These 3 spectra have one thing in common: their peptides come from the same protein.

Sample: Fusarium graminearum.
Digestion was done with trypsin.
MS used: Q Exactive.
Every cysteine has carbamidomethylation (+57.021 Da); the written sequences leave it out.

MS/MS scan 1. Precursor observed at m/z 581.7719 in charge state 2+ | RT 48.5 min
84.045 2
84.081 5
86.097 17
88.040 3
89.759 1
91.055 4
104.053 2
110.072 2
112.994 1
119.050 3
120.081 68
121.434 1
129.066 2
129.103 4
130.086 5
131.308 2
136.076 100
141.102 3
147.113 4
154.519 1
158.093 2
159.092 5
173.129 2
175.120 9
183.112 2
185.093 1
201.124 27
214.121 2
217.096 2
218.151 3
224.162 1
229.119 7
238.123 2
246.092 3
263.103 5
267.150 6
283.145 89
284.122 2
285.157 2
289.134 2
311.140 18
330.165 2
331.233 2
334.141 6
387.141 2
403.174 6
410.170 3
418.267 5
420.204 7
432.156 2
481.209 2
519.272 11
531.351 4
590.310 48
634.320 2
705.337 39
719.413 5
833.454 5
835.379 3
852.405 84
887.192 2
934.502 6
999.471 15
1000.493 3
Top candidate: YFFDAVNMR (99%)
Annotation: 88.040: imm D; 104.053: imm M; 120.081: imm F; 136.076: imm Y; 158.093: y1-NH3; 175.120: y1; 214.121: int. VN; 246.092: int. NM; 263.103: int. FD; 283.145: a2; 285.157: int. AVN; 289.134: y2-NH3; 311.140: b2; 334.141: int. FDA; 403.174: y3-NH3; 410.170: int. FFD; 420.204: y3; 481.209: int. FFDA; 519.272: y4; 590.310: y5; 705.337: y6; 835.379: y7-NH3; 852.405: y7; 999.471: y8
Probable second peptide in the scan: DLTNGMLSLAK, 2+, precursor 581.81. Ions: 147.113: y1; 218.151: y2; 229.119: b2; 330.165: b3; 331.233: y3; 418.267: y4; 531.351: y5; 719.413: y7; 833.454: y8; 934.502: y9

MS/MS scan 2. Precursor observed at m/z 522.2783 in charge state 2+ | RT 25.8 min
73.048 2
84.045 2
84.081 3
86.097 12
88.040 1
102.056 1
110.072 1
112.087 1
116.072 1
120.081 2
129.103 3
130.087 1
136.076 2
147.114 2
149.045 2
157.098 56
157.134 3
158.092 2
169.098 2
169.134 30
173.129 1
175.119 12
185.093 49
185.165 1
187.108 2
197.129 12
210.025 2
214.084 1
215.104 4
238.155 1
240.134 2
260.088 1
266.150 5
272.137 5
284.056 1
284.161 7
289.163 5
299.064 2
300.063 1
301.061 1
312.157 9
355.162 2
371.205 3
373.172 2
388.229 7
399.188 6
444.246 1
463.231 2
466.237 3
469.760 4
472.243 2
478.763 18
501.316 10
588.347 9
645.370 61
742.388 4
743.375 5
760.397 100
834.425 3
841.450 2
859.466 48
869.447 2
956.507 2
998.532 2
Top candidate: SPVDGSLVNR (99%)
Annotation: 86.097: imm L/I; 88.040: imm D; 112.087: imm R-NH3; 157.098: a2; 158.092: y1-NH3; 169.134: int. PV-CO; 175.119: y1; 185.093: b2; 187.108: int. VD-CO; 197.129: int. PV; 215.104: int. VD; 260.088: int. DGS; 266.150: b3-H2O; 272.137: y2-NH3; 284.161: b3; 289.163: y2; 312.157: int. PVD; 371.205: y3-NH3; 373.172: int. DGSL; 388.229: y3; 399.188: b4; 469.760: y9-H2O(2+); 478.763: y9(2+); 501.316: y4; 588.347: y5; 645.370: y6; 742.388: y7-H2O; 743.375: y7-NH3; 760.397: y7; 841.450: y8-H2O; 859.466: y8; 869.447: b9

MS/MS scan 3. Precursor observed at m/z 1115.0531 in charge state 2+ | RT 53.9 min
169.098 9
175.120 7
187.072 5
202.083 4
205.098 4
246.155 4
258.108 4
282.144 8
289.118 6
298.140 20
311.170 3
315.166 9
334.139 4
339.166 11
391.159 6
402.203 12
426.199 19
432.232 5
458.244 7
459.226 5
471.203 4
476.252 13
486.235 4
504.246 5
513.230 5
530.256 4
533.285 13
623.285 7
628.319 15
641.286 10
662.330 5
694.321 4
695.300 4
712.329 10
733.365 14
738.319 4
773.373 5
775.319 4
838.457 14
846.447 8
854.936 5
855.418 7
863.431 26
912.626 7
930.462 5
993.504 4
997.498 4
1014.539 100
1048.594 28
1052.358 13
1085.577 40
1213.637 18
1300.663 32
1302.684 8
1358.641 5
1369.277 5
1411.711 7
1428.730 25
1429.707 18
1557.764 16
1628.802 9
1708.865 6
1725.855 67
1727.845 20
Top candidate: EGLGFPAEQSQAPALAETWAR (99%)
Annotation: 169.098: int. PA; 175.120: y1; 187.072: b2; 205.098: int. GF; 246.155: y2; 258.108: int. EQ; 282.144: b3-H2O; 298.140: int. PAE; 339.166: b4-H2O; 426.199: int. PAEQ; 432.232: y3; 476.252: a5; 486.235: b5-H2O; 504.246: b5; 513.230: int. PAEQS; 533.285: y4; 641.286: int. PAEQSQ; 662.330: y5; 733.365: y6; 846.447: y7; 863.431: y16(2+); 1014.539: y9; 1085.577: y10; 1213.637: y11; 1300.663: y12; 1411.711: y13-NH3; 1428.730: y13; 1557.764: y14; 1628.802: y15; 1725.855: y16

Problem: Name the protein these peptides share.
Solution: Tafazzin family protein (FUG_LOCUS541843, A0A2H3HE20, Gibberella zeae).

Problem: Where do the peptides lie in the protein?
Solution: YFFDAVNMR (87-95), EGLGFPAEQSQAPALAETWAR (325-345), SPVDGSLVNR (354-363).

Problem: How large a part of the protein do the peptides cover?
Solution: Coverage 11% (40/368 residues).